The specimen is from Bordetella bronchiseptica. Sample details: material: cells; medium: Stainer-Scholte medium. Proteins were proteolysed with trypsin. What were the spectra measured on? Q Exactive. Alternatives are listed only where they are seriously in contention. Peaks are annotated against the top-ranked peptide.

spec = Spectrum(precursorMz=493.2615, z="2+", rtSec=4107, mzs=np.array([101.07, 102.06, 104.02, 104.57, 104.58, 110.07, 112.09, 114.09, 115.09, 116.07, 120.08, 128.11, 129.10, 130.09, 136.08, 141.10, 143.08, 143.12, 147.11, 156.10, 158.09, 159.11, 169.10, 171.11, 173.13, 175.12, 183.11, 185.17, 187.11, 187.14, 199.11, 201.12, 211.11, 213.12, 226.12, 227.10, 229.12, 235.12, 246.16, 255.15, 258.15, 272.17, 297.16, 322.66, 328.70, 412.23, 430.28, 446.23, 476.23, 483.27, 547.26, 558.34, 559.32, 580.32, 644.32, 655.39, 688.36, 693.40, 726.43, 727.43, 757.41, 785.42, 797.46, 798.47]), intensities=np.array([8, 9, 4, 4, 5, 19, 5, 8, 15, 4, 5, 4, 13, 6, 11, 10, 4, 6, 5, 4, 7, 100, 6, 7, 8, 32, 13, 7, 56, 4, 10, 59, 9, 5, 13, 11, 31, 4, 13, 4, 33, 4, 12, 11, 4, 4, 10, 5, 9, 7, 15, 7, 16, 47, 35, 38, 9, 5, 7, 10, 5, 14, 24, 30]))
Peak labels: {"y1": 175.12, "y2": 272.17, "y4": 476.23, "y5": 547.26, "y6": 644.32, "y6++": 322.66, "y7": 757.41, "b2": 229.12, "y1-NH3": 158.09, "y2-NH3": 255.15, "y4-CH4SO": 412.23, "y5-CH4SO": 483.27, "y6-CH4SO": 580.32, "y7-CH4SO": 693.40, "b2-H2O": 211.11, "a1": 102.06, "a2": 201.12, "internal-PAG": 226.12, "imm(R-NH3)": 112.09}
Best hit: EVLPAGM(+15.99)PR
Probability correct: 99%
Modifications: oxidation on M7; Elemental formula: C42H72N12O13S; Monoisotopic mass: 984.5063 Da; From protein: Transketolase (tkt, A0ABR4R9H4); Measured neutral mass: 984.508 Da
Likely interfering peptide: SVAAPQAIAR, 2+, precursor 492.29. Ions: b2 187.11, y2 246.16, b3 258.15, y4 430.28, y5 558.34, y6 655.39, y7 726.43, y8 797.46